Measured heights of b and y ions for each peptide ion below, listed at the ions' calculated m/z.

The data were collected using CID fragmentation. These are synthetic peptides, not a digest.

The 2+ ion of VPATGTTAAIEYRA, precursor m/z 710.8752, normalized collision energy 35
246.156,2 (y(2));268.166,3 (b(3));369.213,4 (b(4));409.219,26 (y(3));426.235,2 (b(5))
527.282,3 (b(6));538.262,26 (y(4));577.296,6 (y(11)^2);612.815,4 (y(12)^2);628.330,4 (b(7))
651.346,20 (y(5));661.341,100 (y(13)^2);666.351,30 (b(13)^2);699.367,5 (b(8));722.383,23 (y(6))
770.404,5 (b(9));793.420,25 (y(7));883.488,7 (b(10));894.468,22 (y(8));995.516,20 (y(9))
1012.531,9 (b(11));1052.537,29 (y(10));1153.585,22 (y(11));1175.594,2 (b(12));1224.622,18 (y(12))
1321.675,2 (y(13))

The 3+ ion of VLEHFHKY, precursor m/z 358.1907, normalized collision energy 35
182.081,2 (y(1));213.160,10 (b(2));297.655,4 (y(4)^2);310.176,1 (y(2));366.185,4 (y(5)^2)
430.706,79 (y(6)^2);446.245,4 (b(7)^2);447.235,2 (y(3));479.261,1 (b(4));487.248,100 (y(7)^2)
594.303,2 (y(4))

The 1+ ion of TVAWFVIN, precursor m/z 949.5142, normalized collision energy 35
345.213,3 (y(3));458.240,10 (b(4));492.282,29 (y(4));605.308,35 (b(5));678.361,39 (y(5))
704.377,100 (b(6));749.398,13 (y(6));817.461,87 (b(7))

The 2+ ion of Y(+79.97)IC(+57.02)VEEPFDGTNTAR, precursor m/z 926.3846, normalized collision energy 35
347.204,1 (y(3));357.121,7 (b(2));461.247,6 (y(4));489.736,1 (y(9)^2);517.152,21 (b(3))
562.294,3 (y(5));616.220,13 (b(4));619.316,17 (y(6));734.343,13 (y(7));745.263,22 (b(5))
748.328,47 (y(13)^2);804.870,4 (y(14)^2);874.305,63 (b(6));881.411,5 (y(8));978.464,100 (y(9))
1107.506,42 (y(10));1118.426,10 (b(8));1233.453,11 (b(9));1236.549,34 (y(11));1290.475,1 (b(10))
1335.618,16 (y(12));1391.522,3 (b(11));1495.648,3 (y(13));1505.565,1 (b(12));1606.613,2 (b(13))

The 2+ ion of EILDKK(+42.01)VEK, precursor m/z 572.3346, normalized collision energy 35
243.134,15 (b(2));273.168,2 (y(4)^2);276.155,14 (y(2));300.174,4 (b(5)^2);337.216,13 (y(5)^2)
356.218,14 (b(3));375.224,9 (y(3));385.226,5 (b(6)^2);394.729,7 (y(6)^2);434.761,2 (b(7)^2)
451.271,100 (y(7)^2);471.245,21 (b(4));499.282,20 (b(8)^2);507.813,68 (y(8)^2);545.329,45 (y(4))
599.340,7 (b(5));673.424,57 (y(5));769.445,6 (b(6));788.451,61 (y(6));868.514,15 (b(7))
901.535,74 (y(7));997.556,30 (b(8));1014.619,3 (y(8))

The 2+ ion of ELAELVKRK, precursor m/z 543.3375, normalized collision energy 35
243.134,8 (b(2));303.214,16 (y(2));314.171,12 (b(3));322.234,7 (y(5)^2);386.756,7 (y(6)^2)
422.274,42 (y(7)^2);431.309,26 (y(3));443.214,8 (b(4));470.285,82 (b(8)^2);478.816,100 (y(8)^2)
530.377,29 (y(4));556.298,4 (b(5));643.461,30 (y(5));655.366,7 (b(6));772.504,14 (y(6))
843.541,20 (y(7));939.562,14 (b(8))

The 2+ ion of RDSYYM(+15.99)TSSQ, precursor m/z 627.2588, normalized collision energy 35
234.108,44 (y(2));272.135,3 (b(2));321.140,17 (y(3));359.167,3 (b(3));422.188,42 (y(4))
467.192,6 (b(7)^2);510.708,8 (b(8)^2);522.231,33 (b(4));554.224,11 (b(9)^2);569.224,47 (y(5))
685.294,47 (b(5));732.287,22 (y(6));832.329,72 (b(6));895.350,6 (y(7));933.377,64 (b(7))
1020.409,94 (b(8));1107.441,100 (b(9))

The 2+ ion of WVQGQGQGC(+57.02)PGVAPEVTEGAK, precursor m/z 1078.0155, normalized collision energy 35
414.214,2 (b(3));471.235,1 (b(4));505.262,10 (y(5));599.294,3 (b(5));604.330,4 (y(6))
656.315,3 (b(6));657.822,1 (y(13)^2);733.373,2 (y(7));750.362,1 (y(15)^2);778.872,1 (y(16)^2)
784.374,6 (b(7));830.425,80 (y(8));841.395,4 (b(8));842.902,2 (y(17)^2);871.412,10 (y(18)^2)
901.463,81 (y(9));935.442,26 (y(19)^2);984.976,4 (y(20)^2);1000.531,4 (y(10));1001.426,27 (b(9))
1057.552,4 (y(11));1098.479,1 (b(10));1154.605,100 (y(12));1155.500,23 (b(11));1254.568,37 (b(12))
1314.636,9 (y(13));1325.606,37 (b(13));1371.657,29 (y(14));1499.716,4 (y(15));1551.701,3 (b(15))
1556.737,17 (y(16));1650.769,7 (b(16));1684.796,1 (y(17));1741.817,9 (y(18));1751.817,2 (b(17))
1880.860,3 (b(18))

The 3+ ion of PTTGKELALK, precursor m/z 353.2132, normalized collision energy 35
130.602,15 (y(2)^2);147.113,24 (y(1));199.108,15 (b(2));243.140,12 (b(5)^2);260.197,15 (y(2))
287.184,6 (y(5)^2);307.661,12 (b(6)^2);331.234,26 (y(3));357.177,6 (b(4));364.203,9 (b(7)^2)
379.742,9 (y(7)^2);399.721,21 (b(8)^2);430.266,100 (y(8)^2);444.318,38 (y(4));456.263,9 (b(9)^2)
480.790,82 (y(9)^2);485.272,29 (b(5));573.361,18 (y(5));798.436,3 (b(8))

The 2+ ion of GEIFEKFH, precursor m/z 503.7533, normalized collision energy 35
156.077,6 (y(1));187.071,10 (b(2));300.155,12 (b(3));303.145,14 (y(2));354.179,12 (y(5)^2)
410.721,100 (y(6)^2);431.240,18 (y(3));447.224,4 (b(4));475.243,5 (y(7)^2);560.283,34 (y(4))
576.266,4 (b(5));704.361,3 (b(6));707.351,82 (y(5));820.435,17 (y(6));851.430,18 (b(7))